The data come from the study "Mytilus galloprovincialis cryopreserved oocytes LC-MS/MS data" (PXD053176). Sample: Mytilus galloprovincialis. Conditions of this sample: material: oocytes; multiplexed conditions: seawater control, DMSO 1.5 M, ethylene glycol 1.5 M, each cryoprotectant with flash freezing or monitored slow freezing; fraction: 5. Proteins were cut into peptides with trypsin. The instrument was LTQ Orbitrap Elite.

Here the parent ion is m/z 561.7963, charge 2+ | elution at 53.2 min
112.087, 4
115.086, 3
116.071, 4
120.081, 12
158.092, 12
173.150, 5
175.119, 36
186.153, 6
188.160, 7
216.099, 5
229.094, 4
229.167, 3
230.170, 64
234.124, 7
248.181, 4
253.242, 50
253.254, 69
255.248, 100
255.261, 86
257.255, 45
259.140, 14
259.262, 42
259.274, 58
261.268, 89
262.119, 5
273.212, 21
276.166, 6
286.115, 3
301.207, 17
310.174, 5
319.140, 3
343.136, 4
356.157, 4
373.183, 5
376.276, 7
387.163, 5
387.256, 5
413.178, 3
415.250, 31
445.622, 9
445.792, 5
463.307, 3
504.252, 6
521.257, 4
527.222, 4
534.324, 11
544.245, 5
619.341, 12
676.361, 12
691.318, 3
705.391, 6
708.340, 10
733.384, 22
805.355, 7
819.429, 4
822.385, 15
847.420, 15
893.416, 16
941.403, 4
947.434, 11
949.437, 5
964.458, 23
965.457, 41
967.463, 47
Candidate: [TMT6plex]-ANFGGGNTR, probability 99%
Modified residues: a TMT 6/10/11-plex tag on the N-terminus
Molecular formula: C44[13C]4H76N15[15N]O15
Bonds covered: 7 of 8
Protein match: EGF-like domain-containing protein (MGAL_10B091762, A0A8B6FPC9)
Residues: 45-53
Precursor neutral mass: 1121.578 Da
Order not fixed by the main ion series: F3-G4
Matched peaks:
230.170 tag ion
175.119 y1
415.250 b2
733.384 b6
273.212 a1
301.207 b1
822.385 y8
847.420 b7
259.140 y2-NH3
619.341 b4
120.081 Imm-F
676.361 b5
158.092 y1-NH3
534.324 a3
708.340 y7
805.355 y8-NH3
276.166 y2
705.391 a6
504.252 y5
387.256 a2
544.245 y6-NH3
262.119 int. FGG
373.183 y3-NH3
819.429 a7
229.094 int. GGN
112.087 Imm-R-NH3
319.140 int. NFG
286.115 int. GGGN
691.318 y7-NH3